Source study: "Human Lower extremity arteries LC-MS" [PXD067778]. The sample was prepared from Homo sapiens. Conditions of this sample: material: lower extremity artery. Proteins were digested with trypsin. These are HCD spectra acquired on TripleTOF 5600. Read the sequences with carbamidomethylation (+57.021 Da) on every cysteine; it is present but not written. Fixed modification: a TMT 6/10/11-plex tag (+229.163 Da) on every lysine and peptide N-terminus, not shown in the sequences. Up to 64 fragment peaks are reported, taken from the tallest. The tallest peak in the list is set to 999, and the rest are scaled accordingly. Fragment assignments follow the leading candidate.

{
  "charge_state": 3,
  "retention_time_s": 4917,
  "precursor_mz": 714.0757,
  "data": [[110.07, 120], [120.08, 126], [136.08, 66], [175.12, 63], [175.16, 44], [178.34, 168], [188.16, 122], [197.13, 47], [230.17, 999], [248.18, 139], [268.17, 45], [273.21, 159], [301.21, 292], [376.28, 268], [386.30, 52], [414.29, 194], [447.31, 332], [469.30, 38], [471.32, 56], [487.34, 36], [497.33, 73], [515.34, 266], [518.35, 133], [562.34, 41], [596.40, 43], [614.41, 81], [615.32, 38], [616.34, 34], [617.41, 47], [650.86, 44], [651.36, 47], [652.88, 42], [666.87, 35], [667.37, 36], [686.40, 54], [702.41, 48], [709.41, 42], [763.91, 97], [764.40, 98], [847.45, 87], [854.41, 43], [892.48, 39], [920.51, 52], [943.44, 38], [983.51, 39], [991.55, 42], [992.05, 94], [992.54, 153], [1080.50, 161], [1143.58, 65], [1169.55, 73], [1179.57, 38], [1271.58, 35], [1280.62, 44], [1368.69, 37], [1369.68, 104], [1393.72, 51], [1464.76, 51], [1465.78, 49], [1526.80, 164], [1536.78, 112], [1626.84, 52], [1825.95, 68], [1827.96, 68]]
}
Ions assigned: 376.28 = y1 +K, 447.31 = y2 +A, 562.34 = y3 +D, 709.41 = y4 +F, 1526.80 = y11, 763.91 = y11 2+, 920.51 = y14 2+ +LTV, 301.21 = b1 +A, 414.29 = b2 +L, 515.34 = b3 +T, 614.41 = b4 +V, 497.33 = b3-H2O, 596.40 = b4-H2O, 273.21 = a1, 386.30 = a2, 487.34 = a3, 120.08 = Imm-F, 230.17 = cleaved tag
Top candidate: ALTVPELTQQVFDAK, carrying a sodium ion in place of a proton (+21.982 Da) at an undetermined site
Confidence in the match: fairly high
Source protein: Tubulin beta chain (TUBB, P07437)